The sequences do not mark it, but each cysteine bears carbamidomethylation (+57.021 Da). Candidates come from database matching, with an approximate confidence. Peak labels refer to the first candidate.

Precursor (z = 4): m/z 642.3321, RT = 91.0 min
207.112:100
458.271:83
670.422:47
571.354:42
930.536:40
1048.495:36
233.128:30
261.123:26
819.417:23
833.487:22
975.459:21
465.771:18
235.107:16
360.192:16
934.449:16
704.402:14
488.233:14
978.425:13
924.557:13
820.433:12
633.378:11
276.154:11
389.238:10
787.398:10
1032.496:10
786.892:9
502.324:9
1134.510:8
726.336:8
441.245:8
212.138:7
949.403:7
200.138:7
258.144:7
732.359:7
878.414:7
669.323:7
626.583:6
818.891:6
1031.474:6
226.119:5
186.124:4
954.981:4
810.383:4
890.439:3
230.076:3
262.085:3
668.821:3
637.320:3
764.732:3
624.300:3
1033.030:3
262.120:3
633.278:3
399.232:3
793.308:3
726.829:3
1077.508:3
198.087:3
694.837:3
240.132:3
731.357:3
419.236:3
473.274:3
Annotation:
458.271  y4
571.354  y5
670.422  y6
833.487  y7
930.536  y8
465.771  y8²⁺
890.439  y15²⁺
787.398  b8
668.821  b12²⁺
726.336  b13²⁺
818.891  b15²⁺
441.245  y4-NH3
212.138  b2-CH4SO
810.383  b15-NH3²⁺
360.192  internal PYV
473.274  internal PYVL
Best hit: KM(+15.99)NLGVGAYRDDN(+0.98)GKPYVLPSVR, probability 40%

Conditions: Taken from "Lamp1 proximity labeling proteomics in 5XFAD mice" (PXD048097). Sampled organism(s): Mus musculus. Digest: trypsin. The instrument in this experiment was Q Exactive; ions were fragmented by HCD.